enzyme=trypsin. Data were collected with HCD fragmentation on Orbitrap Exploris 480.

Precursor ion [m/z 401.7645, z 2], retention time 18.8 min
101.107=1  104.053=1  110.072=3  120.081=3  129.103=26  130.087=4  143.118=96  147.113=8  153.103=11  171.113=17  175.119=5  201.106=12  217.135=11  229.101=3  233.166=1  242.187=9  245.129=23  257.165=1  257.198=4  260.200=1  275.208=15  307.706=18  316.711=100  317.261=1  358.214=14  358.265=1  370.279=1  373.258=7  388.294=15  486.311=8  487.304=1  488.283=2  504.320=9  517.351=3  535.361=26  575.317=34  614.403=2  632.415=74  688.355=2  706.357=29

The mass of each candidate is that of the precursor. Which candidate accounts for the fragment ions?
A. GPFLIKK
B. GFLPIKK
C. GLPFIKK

C; GLPFIKK. The matched b and y ions number 4 for A, 4 for B and 8 for C.

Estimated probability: 99%
Interpreted peaks: imm. K at 101.107, imm. F at 120.081, y1-H2O at 129.103, y1-NH3 at 130.087, a2 at 143.118, y1 at 147.113, b2-H2O at 153.103, b2 at 171.113, internal PF-CO at 217.135, internal IK at 242.187, internal PF at 245.129, y2-H2O at 257.198, y2 at 275.208, y5(2+) at 316.711, internal LPF at 358.214, y3-H2O at 370.279, y6(2+) at 373.258, y3 at 388.294, internal PFIK at 486.311, y4-H2O at 517.351, y4 at 535.361, y5 at 632.415